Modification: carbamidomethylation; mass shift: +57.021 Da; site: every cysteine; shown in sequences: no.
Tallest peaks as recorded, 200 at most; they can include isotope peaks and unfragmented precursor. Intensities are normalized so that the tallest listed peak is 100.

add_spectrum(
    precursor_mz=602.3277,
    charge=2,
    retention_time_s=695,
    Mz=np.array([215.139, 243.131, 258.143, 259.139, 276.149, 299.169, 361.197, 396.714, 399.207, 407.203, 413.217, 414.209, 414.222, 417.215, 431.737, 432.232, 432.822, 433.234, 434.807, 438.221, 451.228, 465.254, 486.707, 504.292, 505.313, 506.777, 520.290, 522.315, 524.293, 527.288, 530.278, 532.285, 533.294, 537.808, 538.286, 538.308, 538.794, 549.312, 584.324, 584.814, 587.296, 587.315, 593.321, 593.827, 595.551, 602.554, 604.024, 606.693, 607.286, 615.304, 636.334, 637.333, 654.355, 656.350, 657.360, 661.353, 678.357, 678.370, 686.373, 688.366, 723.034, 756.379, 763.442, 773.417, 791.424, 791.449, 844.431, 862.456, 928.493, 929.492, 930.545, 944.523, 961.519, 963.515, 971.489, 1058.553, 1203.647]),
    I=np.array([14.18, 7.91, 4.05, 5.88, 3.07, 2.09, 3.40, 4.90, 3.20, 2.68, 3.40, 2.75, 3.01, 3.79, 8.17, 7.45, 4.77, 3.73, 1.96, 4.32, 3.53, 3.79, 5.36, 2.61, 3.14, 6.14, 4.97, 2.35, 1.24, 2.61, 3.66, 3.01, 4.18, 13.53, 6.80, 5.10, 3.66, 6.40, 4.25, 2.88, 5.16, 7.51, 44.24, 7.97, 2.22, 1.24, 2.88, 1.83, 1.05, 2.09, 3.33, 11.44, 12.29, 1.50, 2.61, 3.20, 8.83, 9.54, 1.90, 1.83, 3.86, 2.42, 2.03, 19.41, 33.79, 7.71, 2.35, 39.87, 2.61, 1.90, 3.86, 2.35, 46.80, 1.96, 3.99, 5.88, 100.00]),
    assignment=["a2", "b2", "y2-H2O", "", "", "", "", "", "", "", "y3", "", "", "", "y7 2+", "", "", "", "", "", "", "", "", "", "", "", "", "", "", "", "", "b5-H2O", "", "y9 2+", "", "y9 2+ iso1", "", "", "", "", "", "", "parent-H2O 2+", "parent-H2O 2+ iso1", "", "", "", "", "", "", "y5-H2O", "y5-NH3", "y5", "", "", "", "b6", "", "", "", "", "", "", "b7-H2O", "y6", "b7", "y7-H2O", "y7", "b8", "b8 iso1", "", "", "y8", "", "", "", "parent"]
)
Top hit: ELVAHQLHEK (prob. 99%)
Monoisotopic mass: 1202.6408 Da
Mass error: +0.1 ppm
Matched intensity: 67%

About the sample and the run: Species: Flavobacterium johnsoniae. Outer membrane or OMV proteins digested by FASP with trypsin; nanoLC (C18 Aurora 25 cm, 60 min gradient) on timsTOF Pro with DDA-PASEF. Sample details: medium: CYE medium. Proteins were digested with trypsin. The peptides were measured on timsTOF Pro.